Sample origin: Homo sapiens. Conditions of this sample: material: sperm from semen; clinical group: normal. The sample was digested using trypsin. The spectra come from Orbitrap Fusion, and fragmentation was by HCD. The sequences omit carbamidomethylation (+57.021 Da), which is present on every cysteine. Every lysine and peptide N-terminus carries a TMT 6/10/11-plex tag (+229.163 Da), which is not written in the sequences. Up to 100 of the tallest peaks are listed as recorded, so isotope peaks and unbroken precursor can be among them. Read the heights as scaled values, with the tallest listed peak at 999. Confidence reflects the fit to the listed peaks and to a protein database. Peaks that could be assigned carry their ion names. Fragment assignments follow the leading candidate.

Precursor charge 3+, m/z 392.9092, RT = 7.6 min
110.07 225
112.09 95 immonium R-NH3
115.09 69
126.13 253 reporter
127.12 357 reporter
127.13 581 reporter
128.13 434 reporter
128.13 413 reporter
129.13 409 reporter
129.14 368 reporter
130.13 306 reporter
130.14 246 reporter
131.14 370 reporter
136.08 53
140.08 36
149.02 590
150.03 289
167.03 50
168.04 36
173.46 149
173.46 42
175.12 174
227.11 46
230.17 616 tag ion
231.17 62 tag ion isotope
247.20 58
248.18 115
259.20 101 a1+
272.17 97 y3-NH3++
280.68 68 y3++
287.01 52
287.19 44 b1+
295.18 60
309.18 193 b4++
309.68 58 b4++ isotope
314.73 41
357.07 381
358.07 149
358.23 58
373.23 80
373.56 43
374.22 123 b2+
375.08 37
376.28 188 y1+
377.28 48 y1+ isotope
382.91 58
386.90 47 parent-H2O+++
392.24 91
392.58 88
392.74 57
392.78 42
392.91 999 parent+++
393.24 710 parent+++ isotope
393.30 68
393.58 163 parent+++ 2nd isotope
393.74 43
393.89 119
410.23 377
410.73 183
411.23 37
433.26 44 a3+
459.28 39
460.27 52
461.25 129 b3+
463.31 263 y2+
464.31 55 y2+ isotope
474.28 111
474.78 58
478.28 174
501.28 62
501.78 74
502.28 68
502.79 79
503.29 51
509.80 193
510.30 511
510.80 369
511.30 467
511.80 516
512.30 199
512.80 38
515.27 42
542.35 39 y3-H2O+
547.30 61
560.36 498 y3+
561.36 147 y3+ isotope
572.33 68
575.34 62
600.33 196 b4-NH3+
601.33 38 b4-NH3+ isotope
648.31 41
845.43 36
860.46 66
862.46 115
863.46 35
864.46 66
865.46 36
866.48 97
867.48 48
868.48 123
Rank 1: GSSRPSK
Est. probability: 0.98
Elemental formula: C44[13C]8H91N13[15N]2O15 | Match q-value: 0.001 | Residues whose order the peaks leave open: none